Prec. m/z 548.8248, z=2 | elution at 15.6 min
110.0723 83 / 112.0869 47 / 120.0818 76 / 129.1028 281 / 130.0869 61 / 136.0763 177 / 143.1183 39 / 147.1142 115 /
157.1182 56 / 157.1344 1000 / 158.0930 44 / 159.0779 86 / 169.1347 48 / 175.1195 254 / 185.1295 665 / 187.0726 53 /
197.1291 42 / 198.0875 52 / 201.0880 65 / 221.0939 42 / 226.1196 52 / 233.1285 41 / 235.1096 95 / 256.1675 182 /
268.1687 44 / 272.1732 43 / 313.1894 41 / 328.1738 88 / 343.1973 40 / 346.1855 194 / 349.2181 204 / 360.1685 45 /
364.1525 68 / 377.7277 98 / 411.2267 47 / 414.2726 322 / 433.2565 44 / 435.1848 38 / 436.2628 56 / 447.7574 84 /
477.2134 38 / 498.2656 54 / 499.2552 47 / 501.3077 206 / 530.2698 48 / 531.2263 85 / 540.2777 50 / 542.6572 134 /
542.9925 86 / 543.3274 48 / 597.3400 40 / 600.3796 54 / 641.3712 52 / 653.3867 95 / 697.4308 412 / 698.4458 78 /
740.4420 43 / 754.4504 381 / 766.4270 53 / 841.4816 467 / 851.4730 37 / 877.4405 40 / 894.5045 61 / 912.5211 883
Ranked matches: {"AIASGPVSPAVK": "99%"}
Calculated monoisotopic mass: 1095.6288 Da
Precursor mass error: +5.7 ppm
Share of listed intensity explained: 67%
Marked peaks:
147.1142  y1 +K
414.2726  y4 +PAV
501.3077  y5 +S
600.3796  y6 +V
697.4308  y7 +P
349.2181  y7^2
754.4504  y8 +G
377.7277  y8^2
841.4816  y9 +S
912.5211  y10 +A
185.1295  b2 +AI
256.1675  b3 +A
343.1973  b4 +S
851.4730  b10
129.1028  y1-H2O
130.0869  y1-NH3
894.5045  y10-H2O
447.7574  y10-H2O^2
157.1344  a2
159.0779  int(AS)
169.1347  int(PV-CO)
197.1291  int(PV)
268.1687  int(PAV)

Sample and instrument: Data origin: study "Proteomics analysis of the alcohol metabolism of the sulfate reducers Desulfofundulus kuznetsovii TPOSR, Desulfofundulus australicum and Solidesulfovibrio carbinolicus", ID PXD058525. Experimental condition: material: cells; genotype: wild type; treatment: electron donor: methanol; dose: 20 mM; medium: sulfate basal medium with cobalt and vitamin B12; time: mid-exponential phase. Enzyme: trypsin. The instrument was Orbitrap Exploris 480, and the fragmentation method was HCD.